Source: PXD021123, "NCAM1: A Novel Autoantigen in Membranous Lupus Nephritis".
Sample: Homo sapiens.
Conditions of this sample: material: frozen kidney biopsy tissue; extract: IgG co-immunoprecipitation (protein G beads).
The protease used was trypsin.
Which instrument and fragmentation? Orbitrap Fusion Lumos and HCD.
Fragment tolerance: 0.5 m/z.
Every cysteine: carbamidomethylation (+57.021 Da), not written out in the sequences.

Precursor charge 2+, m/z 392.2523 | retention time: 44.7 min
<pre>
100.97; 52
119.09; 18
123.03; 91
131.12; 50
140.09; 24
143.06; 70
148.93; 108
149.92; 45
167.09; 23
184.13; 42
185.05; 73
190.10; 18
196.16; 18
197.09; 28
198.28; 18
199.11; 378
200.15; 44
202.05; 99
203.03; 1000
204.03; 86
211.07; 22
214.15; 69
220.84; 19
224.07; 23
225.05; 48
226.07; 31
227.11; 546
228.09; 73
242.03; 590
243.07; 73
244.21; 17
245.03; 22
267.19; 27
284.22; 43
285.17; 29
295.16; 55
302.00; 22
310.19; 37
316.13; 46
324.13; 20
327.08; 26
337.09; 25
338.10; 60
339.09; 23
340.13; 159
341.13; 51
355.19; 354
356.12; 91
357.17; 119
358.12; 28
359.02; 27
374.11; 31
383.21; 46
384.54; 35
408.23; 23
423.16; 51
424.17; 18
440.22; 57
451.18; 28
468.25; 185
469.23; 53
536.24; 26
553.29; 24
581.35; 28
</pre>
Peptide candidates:
1. LLLQIPS: 75%
Assignments:
185.05 → y(2)-H2O
199.11 → a(2)
203.03 → y(2)
227.11 → b(2)
316.13 → y(3)
340.13 → b(3)
468.25 → b(4)
469.23 → b(4) M+1
581.35 → b(5)